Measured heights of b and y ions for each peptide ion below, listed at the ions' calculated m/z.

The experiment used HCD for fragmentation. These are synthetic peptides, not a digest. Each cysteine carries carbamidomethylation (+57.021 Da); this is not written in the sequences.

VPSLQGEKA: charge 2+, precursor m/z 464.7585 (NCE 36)
197.128 18 b2
218.150 49 y2
266.640 1 y5^2
284.160 8 b3
323.182 2 y6^2
347.193 8 y3
404.214 55 y4
415.224 100 y8^2
525.303 2 b5
532.273 28 y5
582.325 2 b6
645.357 39 y6
711.367 2 b7
732.389 98 y7
829.441 43 y8

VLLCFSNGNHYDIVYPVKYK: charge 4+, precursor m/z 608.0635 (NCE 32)
147.113 6 y1
213.160 77 b2
310.176 21 y2
317.700 27 y5^2
326.244 10 b3
399.231 12 y6^2
438.271 22 y3
486.274 2 b4
537.340 12 y4
599.637 1 y15^3
633.343 3 b5
634.392 100 y5
648.660 2 y16^3
653.306 1 b11^2
702.003 6 y17^3
710.819 20 b12^2
712.882 4 y11^2
739.698 2 y18^3
767.361 3 b13^2
769.904 1 y12^2
797.456 39 y6
816.896 1 b14^2
855.436 11 y14^2
891.439 3 b8
896.524 10 y7
898.952 33 y15^2
972.486 37 y16^2
1009.608 5 y8
1052.501 15 y17^2
1124.635 7 y9
1287.698 4 y10
1420.631 5 b12
1424.757 1 y11
1533.715 1 b13

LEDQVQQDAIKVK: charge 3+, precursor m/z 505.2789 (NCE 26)
147.113 4 y1
243.134 27 b2
246.181 4 y2
279.702 1 y5^2
337.216 1 y6^2
358.161 4 b3
374.276 6 y3
401.245 4 y7^2
465.274 5 y8^2
486.219 9 b4
487.360 5 y4
514.809 10 y9^2
558.397 8 y5
578.838 9 y10^2
585.288 8 b5
636.351 100 y11^2
673.424 12 y6
684.362 1 b12^2
700.873 58 y12^2
713.346 2 b6
801.483 12 y7
929.541 8 y8
956.432 1 b8
1027.469 1 b9
1028.610 3 y9

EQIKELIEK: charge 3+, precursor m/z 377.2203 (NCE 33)
147.113 100 y1
258.108 6 b2
276.155 53 y2
380.234 10 y6^2
389.239 40 y3
502.324 18 y4
628.330 2 b5
631.366 26 y5
759.461 13 y6

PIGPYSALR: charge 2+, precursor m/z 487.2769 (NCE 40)
175.119 50 y1
211.144 27 b2
268.166 11 b3
288.203 7 y2
353.698 8 y6^2
359.240 6 y3
446.272 16 y4
609.336 13 y5
706.388 17 y6
763.410 100 y7
876.494 25 y8

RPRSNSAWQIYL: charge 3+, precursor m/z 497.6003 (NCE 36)
132.102 9 y1
295.165 13 y2
385.207 10 b7^2
478.246 20 b8^2
497.294 3 b4
542.276 100 b9^2
598.818 11 b10^2
680.349 3 b11^2
769.406 2 b7
955.486 5 b8
1083.544 6 b9

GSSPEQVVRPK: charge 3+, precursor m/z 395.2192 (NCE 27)
145.061 11 b2
147.113 6 y1
244.166 8 y2
250.171 2 y4^2
363.735 5 y6^2
400.267 11 y3
428.256 11 y7^2
476.782 100 y8^2
499.335 24 y4
520.298 44 y9^2
563.814 2 y10^2
598.404 23 y5
726.462 29 y6
855.505 18 y7

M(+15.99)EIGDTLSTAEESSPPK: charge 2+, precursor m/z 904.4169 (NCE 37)
147.113 5 y1
244.166 30 y2
277.085 38 b2
341.218 100 y3
390.169 28 b3
428.250 12 y4
447.191 1 b4
515.282 8 y5
562.218 2 b5
644.325 6 y6
663.265 1 b6
773.368 4 y7
844.405 5 y8
945.452 5 y9
1032.484 12 y10
1145.568 4 y11
1246.616 4 y12
1361.643 1 y13
1418.665 6 y14
1531.749 1 y15

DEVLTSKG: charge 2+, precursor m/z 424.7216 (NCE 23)
204.134 6 y2
245.077 100 b2
253.153 1 y5^2
291.166 12 y3
302.687 7 y6^2
344.145 38 b3
387.206 2 b7^2
392.214 45 y4
457.229 5 b4
505.298 78 y5
558.277 2 b5
604.366 68 y6

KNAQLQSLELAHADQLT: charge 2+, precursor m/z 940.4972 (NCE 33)
120.066 39 y1
243.145 23 b2
442.241 24 b4
555.325 30 b5
667.365 39 b12^2
684.331 59 y6
702.883 37 b13^2
760.397 100 b14^2
824.426 68 b15^2
1012.542 32 b9
1196.663 56 b11
1197.611 45 y11

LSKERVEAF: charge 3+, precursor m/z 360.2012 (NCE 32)
166.086 100 y1
201.123 25 b2
357.219 17 b6^2
421.740 27 b7^2
614.362 14 b5
750.378 23 y6
842.473 17 b7